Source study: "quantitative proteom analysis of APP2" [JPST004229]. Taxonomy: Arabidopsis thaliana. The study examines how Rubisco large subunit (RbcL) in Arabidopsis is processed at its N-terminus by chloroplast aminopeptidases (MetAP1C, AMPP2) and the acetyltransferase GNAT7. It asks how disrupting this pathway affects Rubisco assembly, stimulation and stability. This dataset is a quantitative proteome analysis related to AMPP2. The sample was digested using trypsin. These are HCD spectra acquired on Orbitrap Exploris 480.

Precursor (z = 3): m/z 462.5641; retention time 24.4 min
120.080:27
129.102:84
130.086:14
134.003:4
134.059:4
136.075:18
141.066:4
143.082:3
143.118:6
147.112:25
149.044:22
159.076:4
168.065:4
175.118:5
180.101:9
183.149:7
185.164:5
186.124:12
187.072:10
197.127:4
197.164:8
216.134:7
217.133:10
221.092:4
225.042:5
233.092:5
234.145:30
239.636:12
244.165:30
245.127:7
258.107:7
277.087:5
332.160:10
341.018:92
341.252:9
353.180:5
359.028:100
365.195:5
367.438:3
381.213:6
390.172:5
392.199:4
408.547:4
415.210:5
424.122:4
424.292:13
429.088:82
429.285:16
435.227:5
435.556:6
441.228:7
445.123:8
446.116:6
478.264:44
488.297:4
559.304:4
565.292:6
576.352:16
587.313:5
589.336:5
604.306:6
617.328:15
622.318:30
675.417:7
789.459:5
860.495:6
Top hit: KVLM[Oxidation]EM[Oxidation]GSPFSK [very high]
Modified residues: oxidation on M4 and oxidation on M6
Theoretical neutral mass: 1384.6731 Da
Precursor error: -1.9 ppm
Share of listed intensity explained: 38%
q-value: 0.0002
From protein: Glutamate--glyoxylate aminotransferase 1 (GGAT1, Q9LR30)
Species: Arabidopsis thaliana
Neutral mass: 1384.670 Da
Peaks accounted for: 147.11 y1, 234.15 y2, 381.21 y3, 478.26 y4, 239.64 y4 2+, 565.29 y5, 622.32 y6, 341.25 b3, 488.30 b4, 617.33 b5, 129.10 y1-H2O, 130.09 y1-NH3, 216.13 y2-H2O, 604.31 y6-H2O, 424.29 b4-CH4SO, 589.34 a5, 441.23 p-CH4SO 3+, 332.16 internal SPF, 424.12 internal M[Oxidation]EM[Oxidation], 120.08 imm F